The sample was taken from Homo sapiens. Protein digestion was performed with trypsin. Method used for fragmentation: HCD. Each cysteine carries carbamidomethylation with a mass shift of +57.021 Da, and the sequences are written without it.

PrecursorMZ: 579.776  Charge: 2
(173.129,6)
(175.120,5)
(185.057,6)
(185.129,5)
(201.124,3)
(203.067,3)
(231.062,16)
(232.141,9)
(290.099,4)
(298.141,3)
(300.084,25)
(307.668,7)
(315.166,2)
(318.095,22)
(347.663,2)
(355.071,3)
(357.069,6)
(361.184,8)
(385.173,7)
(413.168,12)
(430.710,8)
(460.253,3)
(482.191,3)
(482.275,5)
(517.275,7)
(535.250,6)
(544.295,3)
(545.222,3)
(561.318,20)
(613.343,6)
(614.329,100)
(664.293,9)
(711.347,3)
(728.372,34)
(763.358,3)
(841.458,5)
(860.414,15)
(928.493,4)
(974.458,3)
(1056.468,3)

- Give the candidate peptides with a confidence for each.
  DDSLNPGVQ[Deamidated]GR
Confidence in the match: very strong

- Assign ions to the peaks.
  int(SL-CO): 173.129
y1+: 175.120
int(SL): 201.124
a2+: 203.067
b2+: 231.062
y2+: 232.141
a3+: 290.099
b3-H2O+: 300.084
y6++: 307.668
int(SLN): 315.166
b3+: 318.095
y3+: 361.184
b4-H2O+: 413.168
y4+: 460.253
y5+: 517.275
b5+: 545.222
y6+: 614.329
y7-NH3+: 711.347
y7+: 728.372
y8+: 841.458
y9+: 928.493